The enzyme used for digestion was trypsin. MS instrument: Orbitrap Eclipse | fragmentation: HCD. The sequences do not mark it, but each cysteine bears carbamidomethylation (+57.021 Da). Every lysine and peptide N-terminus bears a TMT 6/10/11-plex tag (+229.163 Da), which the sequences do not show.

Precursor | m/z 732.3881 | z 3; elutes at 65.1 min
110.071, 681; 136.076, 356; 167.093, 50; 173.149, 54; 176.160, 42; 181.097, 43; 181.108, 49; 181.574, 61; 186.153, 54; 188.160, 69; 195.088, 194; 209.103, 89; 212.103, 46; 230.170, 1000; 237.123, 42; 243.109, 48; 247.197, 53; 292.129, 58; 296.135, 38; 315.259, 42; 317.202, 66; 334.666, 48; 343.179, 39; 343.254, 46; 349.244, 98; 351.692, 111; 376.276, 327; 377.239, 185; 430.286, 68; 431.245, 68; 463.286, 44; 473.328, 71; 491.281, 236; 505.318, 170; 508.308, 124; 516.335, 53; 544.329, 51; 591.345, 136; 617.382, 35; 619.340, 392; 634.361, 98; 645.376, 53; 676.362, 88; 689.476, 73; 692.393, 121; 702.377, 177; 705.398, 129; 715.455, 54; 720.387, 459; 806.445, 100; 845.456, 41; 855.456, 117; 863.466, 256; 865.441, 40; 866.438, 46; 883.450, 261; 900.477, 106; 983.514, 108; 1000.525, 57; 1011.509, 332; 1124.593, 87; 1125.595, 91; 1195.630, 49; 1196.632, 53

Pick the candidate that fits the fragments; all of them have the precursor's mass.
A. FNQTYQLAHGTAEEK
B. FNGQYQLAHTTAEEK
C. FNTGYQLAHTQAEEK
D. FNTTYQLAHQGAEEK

A = FNQTYQLAHGTAEEK.

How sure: very high
What each peak is:
376.276,y1
505.318,y2
634.361,y3
705.398,y4
806.445,y5
863.466,y6
1000.525,y7
377.239,b1
491.281,b2
619.340,b3
720.387,b4
883.450,b5
1011.509,b6
1124.593,b7
1195.630,b8
845.456,y6-H2O
702.377,b4-H2O
865.441,b5-H2O
349.244,a1
463.286,a2
591.345,a3
692.393,a4
855.456,a5
983.514,a6
167.093,int(HG-CO)
181.108,int(AH-CO)
195.088,int(HG)
209.103,int(AH)
243.109,int(NQ)
292.129,int(YQ)
296.135,int(HGT)
110.071,immonium H
136.076,immonium Y
230.170,whole tag
1125.595,b7 isotope
1196.632,b8 isotope